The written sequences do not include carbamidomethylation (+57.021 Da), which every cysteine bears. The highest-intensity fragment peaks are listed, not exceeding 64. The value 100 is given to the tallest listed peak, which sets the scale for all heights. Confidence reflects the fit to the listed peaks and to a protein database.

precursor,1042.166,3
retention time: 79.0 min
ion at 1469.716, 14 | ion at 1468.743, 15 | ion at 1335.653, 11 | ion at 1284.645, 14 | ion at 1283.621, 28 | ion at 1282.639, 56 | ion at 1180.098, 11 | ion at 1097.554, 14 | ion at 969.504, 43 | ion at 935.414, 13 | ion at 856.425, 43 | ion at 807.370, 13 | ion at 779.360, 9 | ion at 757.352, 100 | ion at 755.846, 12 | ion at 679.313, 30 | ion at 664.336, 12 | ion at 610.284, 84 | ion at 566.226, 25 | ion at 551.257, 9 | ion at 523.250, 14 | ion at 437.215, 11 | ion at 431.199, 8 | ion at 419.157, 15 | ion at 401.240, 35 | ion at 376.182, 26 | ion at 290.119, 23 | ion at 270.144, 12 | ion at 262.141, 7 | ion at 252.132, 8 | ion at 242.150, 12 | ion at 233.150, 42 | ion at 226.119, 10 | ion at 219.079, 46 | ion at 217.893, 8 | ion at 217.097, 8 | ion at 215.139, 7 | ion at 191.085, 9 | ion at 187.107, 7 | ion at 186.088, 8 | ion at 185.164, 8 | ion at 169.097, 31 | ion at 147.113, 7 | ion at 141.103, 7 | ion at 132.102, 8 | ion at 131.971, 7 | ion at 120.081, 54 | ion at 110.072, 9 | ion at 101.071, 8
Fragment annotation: 147.113 [y1+]; 262.141 [y2+]; 376.182 [y3+]; 523.250 [y4+]; 610.284 [y5+]; 757.352 [y6+]; 856.425 [y7+]; 969.504 [y8+]; 1097.554 [y9+]; 1282.639 [y11+]; 1468.743 [y13+]; 219.079 [b2+]; 290.119 [b3+]; 419.157 [b4+]; 566.226 [b5+]; 679.313 [b6+]; 807.370 [b7+]; 935.414 [b8+]; 226.119 [b3-CH4SO+]; 191.085 [a2+]; 169.097 [internal-SV-H2O]; 186.088 [internal-GQ]; 187.107 [internal-SV]; 242.150 [internal-IQ]; 101.071 [immonium Q]; 120.081 [immonium F]
Call: M(ox)AAEFIQQFNNQAFSVGQQLVFSFNDK
Probability: 0.99
Elemental formula: C141H206N36O43S; Matched intensity: 71%; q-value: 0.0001; Source protein: Vesicle-fusing ATPase (Nsf, P46460); Protein positions: 117-143; Measured neutral mass: 3123.476 Da

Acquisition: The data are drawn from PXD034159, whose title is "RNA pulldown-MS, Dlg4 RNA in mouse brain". The sample originates from Mus musculus. Sample details: material: brain lysate; extract: RNA pulldown eluate (biotin elution). Digested with trypsin. Data were collected on Q Exactive HF.